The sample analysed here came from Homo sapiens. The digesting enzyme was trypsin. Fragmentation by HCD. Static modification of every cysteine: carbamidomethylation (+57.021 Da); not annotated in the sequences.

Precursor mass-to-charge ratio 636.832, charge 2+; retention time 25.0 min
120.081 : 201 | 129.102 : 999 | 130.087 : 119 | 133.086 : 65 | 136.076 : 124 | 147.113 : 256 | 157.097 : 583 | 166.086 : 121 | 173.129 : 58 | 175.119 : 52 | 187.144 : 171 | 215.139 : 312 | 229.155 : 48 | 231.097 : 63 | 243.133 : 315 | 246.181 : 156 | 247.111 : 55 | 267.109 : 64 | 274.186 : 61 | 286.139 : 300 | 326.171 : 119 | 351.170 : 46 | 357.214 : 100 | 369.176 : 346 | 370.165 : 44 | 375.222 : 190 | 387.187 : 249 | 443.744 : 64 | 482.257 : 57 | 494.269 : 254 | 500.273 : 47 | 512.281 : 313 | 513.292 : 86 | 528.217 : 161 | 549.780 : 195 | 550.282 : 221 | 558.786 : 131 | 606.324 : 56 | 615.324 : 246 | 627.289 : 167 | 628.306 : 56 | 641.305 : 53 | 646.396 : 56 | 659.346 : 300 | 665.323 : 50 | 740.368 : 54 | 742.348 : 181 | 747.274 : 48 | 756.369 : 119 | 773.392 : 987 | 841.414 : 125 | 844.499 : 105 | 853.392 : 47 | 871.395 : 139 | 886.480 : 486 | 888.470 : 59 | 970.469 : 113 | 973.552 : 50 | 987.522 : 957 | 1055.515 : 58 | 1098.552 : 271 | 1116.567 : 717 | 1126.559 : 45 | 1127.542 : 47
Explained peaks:
147.113	y1
246.181	y2
375.222	y3
512.281	y4
659.346	y5
773.392	y6
886.480	y7
443.744	y7²⁺
987.522	y8
494.269	y8²⁺
1116.567	y9
558.786	y9²⁺
157.097	b1
286.139	b2
387.187	b3
500.273	b4
1126.559	b9
130.087	y1-NH3
229.155	y2-NH3
357.214	y3-H2O
756.369	y6-NH3
1098.552	y9-H2O
549.780	y9-H2O²⁺
369.176	b3-H2O
482.257	b4-H2O
129.102	a1
187.144	int. TI-CO
215.139	int. TI
231.097	int. ET
267.109	int. HE
528.217	int. NFHE
120.081	imm F
550.282	y9-H2O²⁺ 13C
Candidate: (carb)-IETINFHEVK (prob. 0.99)
Modifications: carbamylation on the N-terminus; Calculated monoisotopic mass: 1271.6510 Da; Source protein: Cleavage and polyadenylation specificity factor subunit 3 (CPSF3, Q9UKF6); Position in protein: 135-144; Protein's organism: Homo sapiens; Observed mass: 1271.649 Da; Order not shown by the fragments: none